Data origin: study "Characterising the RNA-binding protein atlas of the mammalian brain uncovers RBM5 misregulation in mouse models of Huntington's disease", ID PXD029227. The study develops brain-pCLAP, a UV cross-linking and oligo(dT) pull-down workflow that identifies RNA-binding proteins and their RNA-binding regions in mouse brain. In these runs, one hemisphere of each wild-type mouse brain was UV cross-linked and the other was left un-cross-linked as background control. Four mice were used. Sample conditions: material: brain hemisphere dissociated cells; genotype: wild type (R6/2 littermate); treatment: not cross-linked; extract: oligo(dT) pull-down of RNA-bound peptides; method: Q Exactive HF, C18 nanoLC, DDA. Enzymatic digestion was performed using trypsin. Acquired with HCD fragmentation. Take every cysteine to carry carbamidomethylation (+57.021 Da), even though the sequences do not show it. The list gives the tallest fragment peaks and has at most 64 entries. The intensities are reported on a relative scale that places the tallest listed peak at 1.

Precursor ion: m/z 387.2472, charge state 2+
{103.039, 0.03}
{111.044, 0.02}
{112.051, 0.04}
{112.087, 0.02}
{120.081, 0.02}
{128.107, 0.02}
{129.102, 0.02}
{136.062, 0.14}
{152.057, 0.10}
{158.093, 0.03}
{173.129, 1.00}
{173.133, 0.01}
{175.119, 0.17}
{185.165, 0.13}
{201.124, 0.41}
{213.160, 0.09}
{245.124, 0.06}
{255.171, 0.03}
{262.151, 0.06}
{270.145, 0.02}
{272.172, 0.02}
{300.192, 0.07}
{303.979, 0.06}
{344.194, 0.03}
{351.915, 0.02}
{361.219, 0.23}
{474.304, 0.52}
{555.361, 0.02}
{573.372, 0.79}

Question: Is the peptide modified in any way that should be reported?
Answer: Modifications to report: none.

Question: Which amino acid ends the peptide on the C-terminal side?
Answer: R (arginine).

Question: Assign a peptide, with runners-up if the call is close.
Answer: SLVLVSR
Confidence: 0.99

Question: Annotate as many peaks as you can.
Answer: 112.087 immonium R-NH3, 158.093 y1-NH3, 173.129 a2, 175.119 y1, 185.165 LV-CO internal, 201.124 b2, 213.160 LV internal, 245.124 y2-NH3, 262.151 y2, 300.192 b3, 344.194 y3-NH3, 361.219 y3, 474.304 y4, 555.361 y5-H2O, 573.372 y5

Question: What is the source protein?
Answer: Protein DENND6B (Dennd6b, Q9D9V7), residues 152 to 158 (not unique: other genes encoding it, 1).

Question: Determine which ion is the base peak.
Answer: The ion a2 gives the peak at m/z 173.129; it corresponds to the first 2 residues (SL), charge 1+, minus CO.

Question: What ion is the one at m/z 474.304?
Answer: The ion observed at m/z 474.304 is y4. It represents the last 4 residues (LVSR), charge 1+.

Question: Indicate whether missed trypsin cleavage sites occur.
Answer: There are none.